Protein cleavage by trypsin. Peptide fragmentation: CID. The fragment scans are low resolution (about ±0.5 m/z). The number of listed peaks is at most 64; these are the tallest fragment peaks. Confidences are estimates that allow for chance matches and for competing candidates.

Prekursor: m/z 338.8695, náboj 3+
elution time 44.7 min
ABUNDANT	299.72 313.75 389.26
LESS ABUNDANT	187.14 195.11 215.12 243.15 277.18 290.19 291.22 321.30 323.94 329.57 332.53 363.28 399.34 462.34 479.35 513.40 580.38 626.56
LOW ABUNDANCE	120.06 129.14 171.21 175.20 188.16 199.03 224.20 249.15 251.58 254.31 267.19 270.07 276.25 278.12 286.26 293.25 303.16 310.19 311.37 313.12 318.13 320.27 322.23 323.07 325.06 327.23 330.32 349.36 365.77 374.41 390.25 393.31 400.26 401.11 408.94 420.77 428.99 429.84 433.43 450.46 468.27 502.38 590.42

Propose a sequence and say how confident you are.
RIENLIEK
Certainty: 98%

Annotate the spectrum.
389.26,y3
502.38,y4
429.84,y7++
399.34,b3
513.40,b4
626.56,b5
313.75,b5++
299.72,y5-H2O++
390.25,y3 13C
400.26,b3 13C

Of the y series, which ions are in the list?
y3, y4 and y7.

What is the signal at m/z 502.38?
The ion y4 accounts for m/z 502.38: the last 4 residues (LIEK), charge 1+.